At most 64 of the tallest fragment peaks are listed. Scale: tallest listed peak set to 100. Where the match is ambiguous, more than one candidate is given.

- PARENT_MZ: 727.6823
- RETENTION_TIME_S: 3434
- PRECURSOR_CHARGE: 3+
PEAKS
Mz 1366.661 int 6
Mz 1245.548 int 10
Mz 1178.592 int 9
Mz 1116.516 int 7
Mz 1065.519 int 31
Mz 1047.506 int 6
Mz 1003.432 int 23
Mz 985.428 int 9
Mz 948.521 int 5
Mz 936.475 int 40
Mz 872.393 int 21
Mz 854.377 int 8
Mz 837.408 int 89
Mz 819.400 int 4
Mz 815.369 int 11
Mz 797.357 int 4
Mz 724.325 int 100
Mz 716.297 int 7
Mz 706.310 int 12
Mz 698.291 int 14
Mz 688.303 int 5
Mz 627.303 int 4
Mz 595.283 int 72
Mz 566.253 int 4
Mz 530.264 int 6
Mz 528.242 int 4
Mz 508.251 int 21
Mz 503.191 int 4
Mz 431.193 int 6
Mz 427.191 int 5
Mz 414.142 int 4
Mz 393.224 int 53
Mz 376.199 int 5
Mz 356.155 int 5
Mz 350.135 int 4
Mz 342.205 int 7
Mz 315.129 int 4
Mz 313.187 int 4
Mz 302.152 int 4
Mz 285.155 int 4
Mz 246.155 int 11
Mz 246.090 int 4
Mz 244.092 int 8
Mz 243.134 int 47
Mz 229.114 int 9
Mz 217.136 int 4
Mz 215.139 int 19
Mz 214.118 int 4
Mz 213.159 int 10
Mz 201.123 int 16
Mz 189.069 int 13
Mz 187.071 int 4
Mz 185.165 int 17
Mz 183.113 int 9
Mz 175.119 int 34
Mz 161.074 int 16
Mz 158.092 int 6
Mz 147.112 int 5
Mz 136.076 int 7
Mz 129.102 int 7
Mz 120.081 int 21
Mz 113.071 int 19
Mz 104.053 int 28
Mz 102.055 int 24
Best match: GMGGEAGGVVGMLEVIESDFAR, 99%
Modified residues: none; Elemental formula: C92H149N25O32S2; Calculated mass: 2180.0242 Da; Precursor error: +0.4 ppm; Matched intensity: 88%; Bonds covered: 16 of 21; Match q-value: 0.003; Precursor neutral mass: 2180.025 Da; Termini: one end was not made by the enzyme; Stretches of unproven order: G1-M2, G4-A6, G7-V9
What each peak is: 102.06 imm E | 104.05 imm M | 120.08 imm F | 158.09 y1-17 | 161.07 a2 | 175.12 y1 | 185.17 internal-VI-28 | 187.07 internal-GE | 189.07 b2 | 213.16 internal-VI | 214.12 internal-GGV | 215.14 internal-LE-28 | 243.13 internal-LE | 244.09 internal-GGE | 246.09 b3 | 246.16 y2 | 285.16 internal-AGGV | 302.15 internal-GML | 313.19 internal-GGVV | 315.13 internal-GGEA | 350.14 internal-SDF | 376.20 y3-17 | 393.22 y3 | 414.14 b5-18 | 431.19 internal-GMLE | 503.19 b6 | 508.25 y4 | 595.28 y5 | 688.30 a9 | 698.29 b9-18 | 706.31 y6-18 | 716.30 b9 | 724.33 y6 | 797.36 b10-18 | 815.37 b10 | 819.40 y7-18 | 837.41 y7 | 854.38 b11-18 | 872.39 b11 | 936.48 y8 | 985.43 b12-18 | 1003.43 b12 | 1047.51 y9-18 | 1065.52 y9 | 1116.52 b13 | 1178.59 y10 | 1245.55 b14 | 1366.66 y12

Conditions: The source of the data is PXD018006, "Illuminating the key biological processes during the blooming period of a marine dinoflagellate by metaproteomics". This sample is of Prorocentrum donghaiense origin. The sample: material: cells (field phytoplankton); setting: coastal sea, dinoflagellate bloom area; extract: tryptic peptides, high-pH reversed-phase fraction. The enzyme used for digestion was trypsin. The fragmentation method was HCD, and the measurements were made on Q Exactive HF.